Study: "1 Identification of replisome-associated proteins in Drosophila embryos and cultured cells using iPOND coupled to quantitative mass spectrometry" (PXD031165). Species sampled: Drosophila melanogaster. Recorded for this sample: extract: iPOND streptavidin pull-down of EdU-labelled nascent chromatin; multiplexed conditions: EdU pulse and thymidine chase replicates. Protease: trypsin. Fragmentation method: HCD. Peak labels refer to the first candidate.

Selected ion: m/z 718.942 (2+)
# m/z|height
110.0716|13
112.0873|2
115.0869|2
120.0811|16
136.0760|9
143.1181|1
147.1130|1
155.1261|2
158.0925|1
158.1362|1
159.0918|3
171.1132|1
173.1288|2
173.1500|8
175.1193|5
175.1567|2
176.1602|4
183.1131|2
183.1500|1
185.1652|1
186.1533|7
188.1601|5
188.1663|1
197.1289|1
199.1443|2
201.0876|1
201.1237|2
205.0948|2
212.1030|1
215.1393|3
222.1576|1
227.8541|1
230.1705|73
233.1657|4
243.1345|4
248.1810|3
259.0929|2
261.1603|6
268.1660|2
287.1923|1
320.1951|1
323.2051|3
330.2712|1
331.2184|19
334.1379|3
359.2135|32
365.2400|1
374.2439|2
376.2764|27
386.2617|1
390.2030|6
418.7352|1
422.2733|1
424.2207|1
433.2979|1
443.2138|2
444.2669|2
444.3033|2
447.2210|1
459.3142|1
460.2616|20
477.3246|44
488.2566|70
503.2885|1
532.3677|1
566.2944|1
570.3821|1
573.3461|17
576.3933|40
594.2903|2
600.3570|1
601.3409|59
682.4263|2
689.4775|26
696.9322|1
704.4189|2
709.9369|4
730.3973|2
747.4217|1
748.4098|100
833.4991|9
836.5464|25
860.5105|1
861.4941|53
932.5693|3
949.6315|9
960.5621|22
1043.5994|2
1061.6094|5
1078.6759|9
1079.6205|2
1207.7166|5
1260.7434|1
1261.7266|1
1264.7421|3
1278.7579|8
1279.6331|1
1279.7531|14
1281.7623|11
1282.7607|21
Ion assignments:
376.2764,y1+ +K[TMT6plex]
477.3246,y2+ +T
576.3933,y3+ +V
689.4775,y4+ +I
836.5464,y5+ +F
949.6315,y6+ +L
1078.6759,y7+ +E
359.2135,b1+ +[TMT6plex]-E
488.2566,b2+ +E
601.3409,b3+ +L
748.4098,b4+ +F
861.4941,b5+ +I
960.5621,b6+ +V
1061.6094,b7+ +T
459.3142,y2-H2O+
730.3973,b4-H2O+
1043.5994,b7-H2O+
331.2184,a1+
460.2616,a2+
573.3461,a3+
833.4991,a5+
932.5693,a6+
709.9369,parent-H2O++
173.1288,int. VT-CO
183.1131,int. VT-H2O
201.1237,int. VT
215.1393,int. EL-CO
233.1657,int. LF-CO
243.1345,int. EL
261.1603,int. LF
374.2439,int. LFI
390.2030,int. ELF
503.2885,int. ELFI
120.0811,immonium F
230.1705,intact tag
Suggested sequence: [TMT6plex]-EELFIVTK[TMT6plex]
Posterior probability: 99%
Modified residues: a TMT 6/10/11-plex tag on the N-terminus and a TMT 6/10/11-plex tag on K8
Intensity explained: 79%
Cleavages seen: 7 of 7
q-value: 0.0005
Species: Drosophila melanogaster
Order not shown by the fragments: none